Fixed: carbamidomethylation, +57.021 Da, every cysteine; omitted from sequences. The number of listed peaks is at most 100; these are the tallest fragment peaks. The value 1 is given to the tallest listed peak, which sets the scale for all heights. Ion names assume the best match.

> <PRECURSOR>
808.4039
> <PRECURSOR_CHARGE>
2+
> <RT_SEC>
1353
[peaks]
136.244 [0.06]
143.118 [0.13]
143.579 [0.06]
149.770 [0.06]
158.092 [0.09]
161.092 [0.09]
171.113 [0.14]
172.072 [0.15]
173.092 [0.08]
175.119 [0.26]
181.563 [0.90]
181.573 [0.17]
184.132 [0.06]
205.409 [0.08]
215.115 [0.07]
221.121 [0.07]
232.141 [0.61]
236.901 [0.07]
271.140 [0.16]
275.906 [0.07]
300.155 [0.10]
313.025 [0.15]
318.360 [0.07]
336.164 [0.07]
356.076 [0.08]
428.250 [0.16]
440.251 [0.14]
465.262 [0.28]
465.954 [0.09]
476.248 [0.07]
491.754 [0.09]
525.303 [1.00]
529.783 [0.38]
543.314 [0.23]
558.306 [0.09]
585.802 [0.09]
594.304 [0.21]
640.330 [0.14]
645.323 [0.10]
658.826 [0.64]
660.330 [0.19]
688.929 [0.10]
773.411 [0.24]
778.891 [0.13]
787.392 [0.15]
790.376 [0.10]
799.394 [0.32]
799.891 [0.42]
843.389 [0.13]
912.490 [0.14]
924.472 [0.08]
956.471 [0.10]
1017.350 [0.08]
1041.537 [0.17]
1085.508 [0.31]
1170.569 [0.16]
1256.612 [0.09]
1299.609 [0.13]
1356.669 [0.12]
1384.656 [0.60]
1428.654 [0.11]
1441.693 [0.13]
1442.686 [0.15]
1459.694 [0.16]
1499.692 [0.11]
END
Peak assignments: 143.118: a2, 158.092: y1-NH3, 171.113: b2, 175.119: y1, 215.115: y2-NH3, 232.141: y2, 300.155: b3, 465.262: y7++, 529.783: y8++, 594.304: y9++, 658.826: y10++, 660.330: y5, 773.411: y6, 799.394: precursor-H2O++, 799.891: precursor-NH3++, 843.389: b7, 912.490: y7-NH3, 956.471: b8, 1041.537: y8-NH3, 1085.508: b9, 1170.569: y9-NH3, 1299.609: y10-NH3, 1356.669: a11, 1384.656: b11, 1428.654: y11-NH3, 1441.693: b12, 1442.686: b12 isotope, 1499.692: y12-NH3
Rank 1: VAEEEERLEK[Acetyl]EGR 99%
Monoisotopic mass: 1614.7849 Da; Precursor mass error: +5.1 ppm; Matched intensity: 54%; Protein match: Respiratory supercomplex factor 2, mitochondrial (RCF2, P53721); Position in protein: 194-206; Measured neutral mass: 1614.793 Da; Residues the ladder does not order: V1-A2, K10-E11

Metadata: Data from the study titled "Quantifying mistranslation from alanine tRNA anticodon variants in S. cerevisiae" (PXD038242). The biological source of the sample is Saccharomyces cerevisiae. Enzyme used for proteolysis: trypsin. Spectra were acquired by HCD fragmentation; the instrument was Orbitrap Eclipse.